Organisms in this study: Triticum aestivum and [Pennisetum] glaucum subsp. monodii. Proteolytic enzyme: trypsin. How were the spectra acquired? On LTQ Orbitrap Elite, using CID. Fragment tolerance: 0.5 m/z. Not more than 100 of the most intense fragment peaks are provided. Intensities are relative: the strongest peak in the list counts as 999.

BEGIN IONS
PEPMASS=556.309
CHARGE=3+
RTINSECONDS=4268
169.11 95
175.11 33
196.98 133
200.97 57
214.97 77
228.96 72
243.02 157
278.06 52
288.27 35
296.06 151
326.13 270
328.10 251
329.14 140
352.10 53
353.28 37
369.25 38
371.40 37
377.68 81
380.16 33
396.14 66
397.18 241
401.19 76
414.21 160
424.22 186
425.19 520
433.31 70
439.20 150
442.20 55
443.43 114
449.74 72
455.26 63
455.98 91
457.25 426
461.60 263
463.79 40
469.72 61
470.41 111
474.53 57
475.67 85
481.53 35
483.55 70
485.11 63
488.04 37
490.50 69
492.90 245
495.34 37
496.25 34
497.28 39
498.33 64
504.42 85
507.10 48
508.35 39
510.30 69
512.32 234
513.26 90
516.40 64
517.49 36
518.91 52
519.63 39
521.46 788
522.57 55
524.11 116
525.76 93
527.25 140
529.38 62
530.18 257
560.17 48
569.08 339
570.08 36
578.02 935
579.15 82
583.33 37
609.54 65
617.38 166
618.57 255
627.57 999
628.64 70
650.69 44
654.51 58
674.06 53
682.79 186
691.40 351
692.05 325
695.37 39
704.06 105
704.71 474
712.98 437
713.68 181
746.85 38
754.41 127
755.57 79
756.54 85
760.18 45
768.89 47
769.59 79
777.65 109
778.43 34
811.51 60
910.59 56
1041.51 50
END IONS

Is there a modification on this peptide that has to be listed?
Yes, the peptide is modified: carbamylation on K3.

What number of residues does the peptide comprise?
14 amino acid residues.

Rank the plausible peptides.
LEK[Carbamyl]VIGTEHTDILR (confidence 0.90)

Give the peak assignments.
y1 at 175.11, y2 at 288.27, y3 at 401.19, y4 at 516.40, y5 at 617.38, y6 at 754.41, y6²⁺ at 377.68, y7²⁺ at 442.20, y8²⁺ at 492.90, y9 at 1041.51, y9²⁺ at 521.46, y10²⁺ at 578.02, y11²⁺ at 627.57, y12²⁺ at 712.98, y12³⁺ at 475.67, y13²⁺ at 777.65, b2 at 243.02, b3 at 414.21, b8²⁺ at 457.25, b9²⁺ at 525.76, y12-H2O²⁺ at 704.06, b3-NH3 at 397.18, y6 isotope at 755.57

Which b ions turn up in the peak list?
b2, b3, b8 and b9.

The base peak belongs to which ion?
The ion at m/z 627.57 is y11²⁺, corresponding to the last 11 residues (VIGTEHTDILR), charge 2+.